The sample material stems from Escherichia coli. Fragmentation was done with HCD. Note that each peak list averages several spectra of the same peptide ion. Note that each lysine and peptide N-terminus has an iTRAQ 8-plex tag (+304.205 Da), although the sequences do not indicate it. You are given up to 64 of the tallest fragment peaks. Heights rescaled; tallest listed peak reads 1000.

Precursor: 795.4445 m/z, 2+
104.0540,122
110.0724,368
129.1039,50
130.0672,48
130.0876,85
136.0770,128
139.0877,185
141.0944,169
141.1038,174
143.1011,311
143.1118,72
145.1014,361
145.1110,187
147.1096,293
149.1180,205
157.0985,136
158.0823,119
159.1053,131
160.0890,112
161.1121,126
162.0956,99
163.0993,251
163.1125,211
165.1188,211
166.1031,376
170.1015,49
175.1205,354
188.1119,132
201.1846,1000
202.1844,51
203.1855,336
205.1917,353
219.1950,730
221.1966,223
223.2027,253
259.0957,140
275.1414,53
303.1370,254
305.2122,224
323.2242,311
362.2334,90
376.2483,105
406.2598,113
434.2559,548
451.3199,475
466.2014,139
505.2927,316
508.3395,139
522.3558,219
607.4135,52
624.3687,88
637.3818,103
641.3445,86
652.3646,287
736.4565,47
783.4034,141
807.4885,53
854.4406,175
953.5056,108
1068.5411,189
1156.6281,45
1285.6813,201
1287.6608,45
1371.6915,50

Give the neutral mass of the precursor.
Result 1588.874 Da; calc: (m/z − 1.00728) × 2.

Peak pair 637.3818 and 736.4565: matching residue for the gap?
For a gap of 99.0747, the match is valine (V), with residue mass 99.0684.

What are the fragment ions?
451.3199: y1
522.3558: y2
637.3818: y3
736.4565: y4
807.4885: y5
1156.6281: y8
434.2559: b1
505.2927: b2
652.3646: b3
783.4034: b4
854.4406: b5
953.5056: b6
1068.5411: b7
406.2598: a1
624.3687: a3
104.0540: immonium M
305.2122: tag ion

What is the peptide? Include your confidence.
#1 EAFMAVDAK: 0.99